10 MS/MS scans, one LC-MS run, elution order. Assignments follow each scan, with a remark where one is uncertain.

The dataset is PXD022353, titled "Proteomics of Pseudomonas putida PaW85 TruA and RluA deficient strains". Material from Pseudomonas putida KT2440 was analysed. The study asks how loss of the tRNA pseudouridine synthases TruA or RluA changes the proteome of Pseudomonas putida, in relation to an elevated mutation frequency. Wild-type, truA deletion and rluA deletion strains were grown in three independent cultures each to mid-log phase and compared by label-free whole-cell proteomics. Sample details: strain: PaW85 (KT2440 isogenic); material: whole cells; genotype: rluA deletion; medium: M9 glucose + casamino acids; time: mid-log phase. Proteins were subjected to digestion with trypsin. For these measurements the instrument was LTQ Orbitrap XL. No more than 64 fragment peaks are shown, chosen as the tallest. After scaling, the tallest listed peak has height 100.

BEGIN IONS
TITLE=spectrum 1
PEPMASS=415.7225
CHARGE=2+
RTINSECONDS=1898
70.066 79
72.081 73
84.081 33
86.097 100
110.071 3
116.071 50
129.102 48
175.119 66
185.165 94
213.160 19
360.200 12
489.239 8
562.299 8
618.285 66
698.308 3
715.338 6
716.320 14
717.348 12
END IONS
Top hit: LVEEGQR
Match confidence: 90%
Alternative assignments: LVEDAQR - 5%
Another sequence also explains some of the peaks.
Chemical formula: C34H59N11O13; Calculated monoisotopic mass: 829.4294 Da; Source protein: RND membrane fusion protein (PP_1516, Q88MQ4); Taxon: Pseudomonas putida
What each peak is for the leading candidate: 72.081 immonium V, 86.097 immonium L/I, 175.119 y1, 185.165 a2, 213.160 b2, 360.200 y3, 489.239 y4, 618.285 y5, 717.348 y6

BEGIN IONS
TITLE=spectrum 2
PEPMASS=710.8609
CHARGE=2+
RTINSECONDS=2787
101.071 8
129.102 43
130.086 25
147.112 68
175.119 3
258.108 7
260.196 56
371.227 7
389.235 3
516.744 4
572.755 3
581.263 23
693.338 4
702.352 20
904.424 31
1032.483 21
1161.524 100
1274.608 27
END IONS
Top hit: GVQRENGYQEIK
Match confidence: 85%
Chemical formula: C60H97N19O21; Calculated monoisotopic mass: 1419.7106 Da; Source protein: Threonine--tRNA ligase (thrS, Q88K27); Taxon: Pseudomonas putida
What each peak is: 101.071 immonium Q, 129.102 a2, 130.086 y1-NH3, 147.112 y1, 258.108 internal QE, 260.196 y2, 371.227 y3-H2O, 389.235 y3, 516.744 b9(2+), 572.755 b10-NH3(2+), 581.263 b10(2+), 702.352 precursor-NH3(2+), 904.424 b8, 1032.483 b9, 1161.524 b10, 1274.608 b11

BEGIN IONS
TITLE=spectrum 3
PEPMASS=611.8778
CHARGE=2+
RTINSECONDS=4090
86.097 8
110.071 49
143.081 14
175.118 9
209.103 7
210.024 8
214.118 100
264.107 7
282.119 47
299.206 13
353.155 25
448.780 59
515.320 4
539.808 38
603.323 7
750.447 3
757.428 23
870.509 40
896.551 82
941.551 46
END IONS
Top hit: AAALPGVKPTAVK
Match confidence: 70%
What each peak is: 86.097 immonium L/I, 143.081 b2, 214.118 b3, 299.206 y3-H2O, 448.780 y9(2+), 515.320 y5, 896.551 y9

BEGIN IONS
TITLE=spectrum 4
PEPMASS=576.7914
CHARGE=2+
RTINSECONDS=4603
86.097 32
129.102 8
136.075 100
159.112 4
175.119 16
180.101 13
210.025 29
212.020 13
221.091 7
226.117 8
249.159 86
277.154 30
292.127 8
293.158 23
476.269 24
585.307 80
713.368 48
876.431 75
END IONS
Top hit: YLYGAPAAGNR
Match confidence: 85%
Chemical formula: C52H77N15O15; Calculated monoisotopic mass: 1151.5724 Da; Source protein: Alpha-2-macroglobulin (yfhM, Q88QC4); Taxon: Pseudomonas putida
What each peak is: 86.097 immonium L/I, 136.075 immonium Y, 175.119 y1, 221.091 internal YG, 226.117 internal GAP, 249.159 a2, 277.154 b2, 292.127 internal YGA, 293.158 y6(2+), 585.307 y6, 713.368 y8, 876.431 y9

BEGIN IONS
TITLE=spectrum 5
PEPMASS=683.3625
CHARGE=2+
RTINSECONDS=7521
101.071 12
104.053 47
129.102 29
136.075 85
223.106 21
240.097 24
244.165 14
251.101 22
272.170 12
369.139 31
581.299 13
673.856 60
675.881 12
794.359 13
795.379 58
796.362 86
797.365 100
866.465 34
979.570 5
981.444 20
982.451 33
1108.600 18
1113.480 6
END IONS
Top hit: unassigned

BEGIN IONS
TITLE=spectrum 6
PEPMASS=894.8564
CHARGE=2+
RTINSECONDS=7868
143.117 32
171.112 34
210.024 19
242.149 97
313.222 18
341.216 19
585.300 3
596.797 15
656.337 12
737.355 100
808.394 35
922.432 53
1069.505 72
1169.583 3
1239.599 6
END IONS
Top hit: no peptide assigned

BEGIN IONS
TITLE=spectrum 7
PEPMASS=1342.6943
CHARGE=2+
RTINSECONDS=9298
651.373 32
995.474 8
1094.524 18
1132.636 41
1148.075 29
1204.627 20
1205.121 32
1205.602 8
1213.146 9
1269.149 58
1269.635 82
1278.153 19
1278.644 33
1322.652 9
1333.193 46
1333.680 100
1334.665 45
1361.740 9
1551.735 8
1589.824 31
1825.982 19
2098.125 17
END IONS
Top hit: MQVNISGQHVEVTQPLRDYVLEK with an M+1 precursor
Match confidence: 90%
Chemical formula: C117H191N33O37S; Calculated monoisotopic mass: 2682.3799 Da
What each peak is: 651.373 y5, 995.474 b9, 1094.524 b10, 1132.636 y9, 1148.075 b20(2+), 1204.627 b21(2+), 1205.121 b21(2+) isotope, 1269.149 b22(2+), 1322.652 b12, 1333.193 precursor-H2O(2+), 1333.680 precursor-NH3(2+), 1361.740 y11, 1551.735 b14, 1589.824 y13, 1825.982 y15, 2098.125 y18

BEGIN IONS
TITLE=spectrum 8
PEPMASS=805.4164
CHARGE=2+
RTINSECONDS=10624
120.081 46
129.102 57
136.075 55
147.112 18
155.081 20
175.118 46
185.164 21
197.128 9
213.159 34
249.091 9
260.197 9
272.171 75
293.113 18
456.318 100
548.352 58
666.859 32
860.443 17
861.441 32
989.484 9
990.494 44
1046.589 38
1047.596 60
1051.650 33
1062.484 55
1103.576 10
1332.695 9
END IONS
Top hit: none found

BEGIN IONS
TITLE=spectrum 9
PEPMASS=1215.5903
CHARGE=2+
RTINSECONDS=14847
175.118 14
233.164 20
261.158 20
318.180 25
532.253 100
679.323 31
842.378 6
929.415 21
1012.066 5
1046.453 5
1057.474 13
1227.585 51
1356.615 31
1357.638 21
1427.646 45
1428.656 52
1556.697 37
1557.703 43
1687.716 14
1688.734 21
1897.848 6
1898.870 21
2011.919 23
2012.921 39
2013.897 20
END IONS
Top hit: no confident match

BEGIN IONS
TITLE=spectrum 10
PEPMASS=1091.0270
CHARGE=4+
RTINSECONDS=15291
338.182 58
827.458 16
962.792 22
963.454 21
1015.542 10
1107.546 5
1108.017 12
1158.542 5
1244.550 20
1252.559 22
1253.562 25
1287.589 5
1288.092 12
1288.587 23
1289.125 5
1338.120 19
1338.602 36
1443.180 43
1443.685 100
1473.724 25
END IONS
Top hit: not identified